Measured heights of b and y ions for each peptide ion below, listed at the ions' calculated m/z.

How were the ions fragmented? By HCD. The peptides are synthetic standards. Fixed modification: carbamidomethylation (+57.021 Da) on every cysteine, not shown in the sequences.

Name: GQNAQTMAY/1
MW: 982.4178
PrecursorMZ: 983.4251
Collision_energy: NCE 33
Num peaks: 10
182.081 5 y1
186.087 100 b2
253.118 16 y2
300.130 62 b3
371.167 85 b4
384.159 7 y3
499.226 7 b5
600.274 14 b6
731.314 4 b7
802.351 3 b8

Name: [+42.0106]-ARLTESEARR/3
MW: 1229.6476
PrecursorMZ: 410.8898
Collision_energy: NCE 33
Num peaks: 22
175.119 46 y1
201.632 100 y3^2+
242.648 3 b4^2+
266.154 3 y4^2+
270.156 27 b2
309.670 55 y5^2+
331.220 2 y2
374.191 9 y6^2+
383.240 15 b3
402.257 5 y3
424.715 36 y7^2+
481.257 43 y8^2+
484.288 24 b4
528.775 8 b9^2+
531.300 2 y4
559.307 1 y9^2+
613.330 29 b5
618.332 4 y5
700.362 9 b6
829.405 16 b7
848.422 1 y7
900.442 2 b8

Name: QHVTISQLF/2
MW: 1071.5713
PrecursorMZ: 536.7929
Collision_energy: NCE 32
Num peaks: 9
166.086 100 y1
266.125 17 b2
279.170 36 y2
365.193 26 b3
466.241 22 b4
579.325 38 b5
666.357 25 b6
794.416 66 b7
907.500 13 b8

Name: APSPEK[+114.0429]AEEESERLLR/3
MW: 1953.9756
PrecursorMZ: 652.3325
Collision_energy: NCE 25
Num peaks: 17
169.097 18 b2
175.119 6 y1
256.129 19 b3
279.198 2 y4^2+
387.235 4 y6^2+
451.756 5 y7^2+
516.278 4 y8^2+
580.799 4 y9^2+
616.318 11 y10^2+
724.362 2 b6
737.386 10 y11^2+
795.400 2 b7
801.908 10 y12^2+
850.434 100 y13^2+
890.939 4 b15^2+
893.950 89 y14^2+
942.477 14 y15^2+

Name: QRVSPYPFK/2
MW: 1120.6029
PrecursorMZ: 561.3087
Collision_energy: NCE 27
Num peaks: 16
147.113 22 y1
284.664 5 b5^2+
285.167 3 b2
294.181 6 y2
366.195 7 b6^2+
391.234 60 y3
414.722 18 b7^2+
471.267 5 b4
488.256 3 b8^2+
554.297 2 y4
651.350 4 y5
731.383 100 b6
738.382 3 y6
828.436 1 b7
837.451 3 y7
975.505 24 b8

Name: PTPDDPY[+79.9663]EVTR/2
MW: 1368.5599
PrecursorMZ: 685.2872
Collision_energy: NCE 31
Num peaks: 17
175.119 4 y1
199.108 17 b2
276.167 3 y2
375.235 3 y3
411.187 1 b4
422.684 13 y6^2+
480.197 5 y7^2+
504.278 1 y4
526.214 6 b5
586.237 100 y9^2+
636.761 12 y10^2+
747.307 3 y5
844.360 82 y6
959.387 22 y7
1074.414 16 y8
1171.467 37 y9
1272.514 1 y10

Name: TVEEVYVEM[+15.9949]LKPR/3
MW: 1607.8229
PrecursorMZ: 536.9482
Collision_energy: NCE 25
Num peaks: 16
201.123 25 b2
272.172 8 y2
330.166 4 b3
395.218 3 y6^2+
400.267 2 y3
444.752 5 y7^2+
459.209 3 b4
526.284 21 y8^2+
575.818 14 y9^2+
640.339 17 y10^2+
660.386 2 y5
704.861 100 y11^2+
754.395 4 y12^2+
789.429 5 y6
888.497 4 y7
1051.560 4 y8

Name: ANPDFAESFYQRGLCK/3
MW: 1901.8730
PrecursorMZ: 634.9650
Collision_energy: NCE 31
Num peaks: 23
147.113 26 y1
186.087 39 b2
283.140 2 b3
307.143 25 y2
381.208 2 y6^2+
420.228 2 y3
462.740 6 y7^2+
477.249 9 y4
536.274 6 y8^2+
579.790 30 y9^2+
633.350 6 y5
644.311 38 y10^2+
679.830 52 y11^2+
753.364 83 y12^2+
761.409 13 y6
810.877 73 y13^2+
859.404 100 y14^2+
924.472 21 y7
1071.540 12 y8
1158.572 22 y9
1287.615 14 y10
1358.652 9 y11
1620.748 2 y13

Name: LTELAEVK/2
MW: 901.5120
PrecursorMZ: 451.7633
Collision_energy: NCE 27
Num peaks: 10
147.113 6 y1
215.139 36 b2
246.181 20 y2
344.182 6 b3
375.224 6 y3
395.221 6 y7^2+
446.261 21 y4
559.345 33 y5
688.388 100 y6
789.435 69 y7

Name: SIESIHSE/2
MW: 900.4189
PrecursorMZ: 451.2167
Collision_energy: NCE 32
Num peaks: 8
148.060 6 y1
201.123 44 b2
235.092 6 y2
330.166 5 b3
372.151 100 y3
485.235 11 y4
572.267 25 y5
701.310 78 y6